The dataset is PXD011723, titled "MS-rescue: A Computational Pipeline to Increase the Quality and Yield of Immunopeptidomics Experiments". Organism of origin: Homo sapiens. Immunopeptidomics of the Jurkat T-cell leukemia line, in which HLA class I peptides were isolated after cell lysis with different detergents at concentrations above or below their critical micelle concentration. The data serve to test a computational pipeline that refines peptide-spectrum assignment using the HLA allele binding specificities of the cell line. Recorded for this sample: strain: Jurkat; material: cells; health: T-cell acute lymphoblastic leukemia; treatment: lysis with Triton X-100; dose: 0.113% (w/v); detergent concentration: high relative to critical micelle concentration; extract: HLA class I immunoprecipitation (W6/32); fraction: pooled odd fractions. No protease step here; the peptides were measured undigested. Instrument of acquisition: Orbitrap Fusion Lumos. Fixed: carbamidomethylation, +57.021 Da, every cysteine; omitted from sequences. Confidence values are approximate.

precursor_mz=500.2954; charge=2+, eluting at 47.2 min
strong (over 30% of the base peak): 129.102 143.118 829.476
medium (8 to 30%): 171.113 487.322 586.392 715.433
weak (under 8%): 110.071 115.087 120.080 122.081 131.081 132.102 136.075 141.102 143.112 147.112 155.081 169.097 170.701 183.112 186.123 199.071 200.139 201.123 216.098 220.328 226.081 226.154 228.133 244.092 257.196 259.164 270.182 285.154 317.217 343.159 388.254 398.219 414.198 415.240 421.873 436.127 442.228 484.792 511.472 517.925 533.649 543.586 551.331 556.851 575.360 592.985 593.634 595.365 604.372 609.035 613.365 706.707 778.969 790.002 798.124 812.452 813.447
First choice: AVNEVVAGIK (99%)
Precursor mass error: +0.2 ppm
Intensity explained: 74%
Backbone bonds with an ion: 7 of 9
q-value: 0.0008
Observed mass: 998.576 Da
Residues the ladder does not order: A1-V2, G8-I9
Explained peaks: 129.102 is y1-H2O+ | 143.118 is a2+ | 147.112 is y1+ | 171.113 is b2+ | 216.098 is int(NE-CO) | 226.081 is int(NE-H2O) | 228.133 is int(VAG) | 244.092 is int(NE) | 270.182 is int(VVA) | 285.154 is b3+ | 317.217 is y3+ | 343.159 is int(VNE) | 388.254 is y4+ | 414.198 is b4+ | 415.240 is y8++ | 442.228 is int(VNEV) | 487.322 is y5+ | 586.392 is y6+ | 715.433 is y7+ | 812.452 is y8-NH3+ | 829.476 is y8+